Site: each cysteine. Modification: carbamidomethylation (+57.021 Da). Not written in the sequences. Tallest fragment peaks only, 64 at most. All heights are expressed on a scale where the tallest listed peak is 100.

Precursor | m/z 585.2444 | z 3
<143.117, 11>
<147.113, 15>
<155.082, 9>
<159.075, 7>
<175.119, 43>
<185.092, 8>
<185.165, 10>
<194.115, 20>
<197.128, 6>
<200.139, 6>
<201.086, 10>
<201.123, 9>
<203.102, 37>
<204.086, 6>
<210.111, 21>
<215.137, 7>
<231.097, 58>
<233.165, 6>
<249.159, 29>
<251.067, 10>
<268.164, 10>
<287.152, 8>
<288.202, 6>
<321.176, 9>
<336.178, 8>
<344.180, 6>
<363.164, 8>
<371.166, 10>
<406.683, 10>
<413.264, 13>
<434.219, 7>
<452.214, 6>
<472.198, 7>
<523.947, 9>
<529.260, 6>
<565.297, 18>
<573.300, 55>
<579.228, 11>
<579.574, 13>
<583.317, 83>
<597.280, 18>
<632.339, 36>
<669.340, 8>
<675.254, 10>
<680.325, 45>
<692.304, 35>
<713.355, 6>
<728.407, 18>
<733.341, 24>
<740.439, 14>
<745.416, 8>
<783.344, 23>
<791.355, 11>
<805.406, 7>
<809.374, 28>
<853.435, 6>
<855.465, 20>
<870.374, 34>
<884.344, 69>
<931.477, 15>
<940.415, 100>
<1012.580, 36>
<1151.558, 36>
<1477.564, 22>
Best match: LYQASPADSGEYVCR plus a calcium ion in place of two protons (+37.947 Da), site not determined (confidence 90%)
Taxon: Homo sapiens
Neutral mass: 1752.711 Da
Marked peaks: 175.119 y1, 249.159 a2, 363.164 int YQA, 434.219 y3, 597.280 y4, 675.254 y12^2, 713.355 b7-H2O, 783.344 y6, 870.374 y7, 884.344 b8, 1477.564 y13

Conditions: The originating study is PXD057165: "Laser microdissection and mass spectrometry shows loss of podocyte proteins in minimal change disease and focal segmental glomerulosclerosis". The biological material was derived from Homo sapiens. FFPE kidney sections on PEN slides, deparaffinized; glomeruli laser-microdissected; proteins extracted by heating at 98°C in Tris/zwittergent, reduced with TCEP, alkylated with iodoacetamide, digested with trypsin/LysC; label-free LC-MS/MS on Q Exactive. Proteins were cut into peptides with trypsin. The mass spectrometer used for acquisition was Q Exactive.